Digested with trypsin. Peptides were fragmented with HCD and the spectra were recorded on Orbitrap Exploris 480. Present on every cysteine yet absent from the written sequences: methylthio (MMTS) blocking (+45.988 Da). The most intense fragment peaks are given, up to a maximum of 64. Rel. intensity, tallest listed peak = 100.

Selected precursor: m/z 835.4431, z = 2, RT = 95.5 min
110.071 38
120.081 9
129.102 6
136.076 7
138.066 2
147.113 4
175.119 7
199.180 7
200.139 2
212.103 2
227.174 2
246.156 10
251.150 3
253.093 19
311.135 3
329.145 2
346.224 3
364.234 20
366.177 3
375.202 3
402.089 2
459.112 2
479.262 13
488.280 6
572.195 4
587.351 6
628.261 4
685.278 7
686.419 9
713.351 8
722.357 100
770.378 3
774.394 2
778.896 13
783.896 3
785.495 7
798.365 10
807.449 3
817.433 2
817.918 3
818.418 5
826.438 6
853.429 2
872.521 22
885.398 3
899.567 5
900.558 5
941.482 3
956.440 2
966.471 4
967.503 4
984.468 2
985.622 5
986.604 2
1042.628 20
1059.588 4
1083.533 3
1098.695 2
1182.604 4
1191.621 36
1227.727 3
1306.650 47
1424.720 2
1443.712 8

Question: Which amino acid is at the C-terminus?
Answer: Arginine (R).

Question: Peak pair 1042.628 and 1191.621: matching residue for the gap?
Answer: Delta = 148.993; match: cysteine (C) with methylthio (MMTS) blocking (residue mass 148.997).

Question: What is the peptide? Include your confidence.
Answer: LLHDCGLSVVVLEAR (very strong)

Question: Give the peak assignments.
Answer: y1 at 175.119, y2 at 246.156, y3 at 375.202, y4 at 488.280, y5 at 587.351, y6 at 686.419, y7 at 785.495, y8 at 872.521, y10 at 1042.628, y11 at 1191.621, y12 at 1306.650, y13 at 1443.712, y13++ at 722.357, y14++ at 778.896, b2 at 227.174, b3 at 364.234, b4 at 479.262, b5 at 628.261, b6 at 685.278, b7 at 798.365, b8 at 885.398, b9 at 984.468, b10 at 1083.533, b11 at 1182.604, b13 at 1424.720, y13-H2O++ at 713.351, y14-NH3++ at 770.378, b3-H2O at 346.224, a2 at 199.180, prec-H2O++ at 826.438, internal-LH at 251.150, internal-HD at 253.093, internal-LHD at 366.177, internal-HDC at 402.089, internal-HDCG at 459.112, imm. H at 110.071

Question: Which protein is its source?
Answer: Amine oxidase [flavin-containing] B (Maob, P19643), residues 22 to 36.

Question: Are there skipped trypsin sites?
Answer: No site was missed.

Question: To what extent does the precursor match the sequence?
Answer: The m/z should be 835.4418 in theory, so the error is +1.5 ppm.

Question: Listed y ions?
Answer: y1, y2, y3, y4, y5, y6, y7, y8, y10, y11, y12, y13 and y14.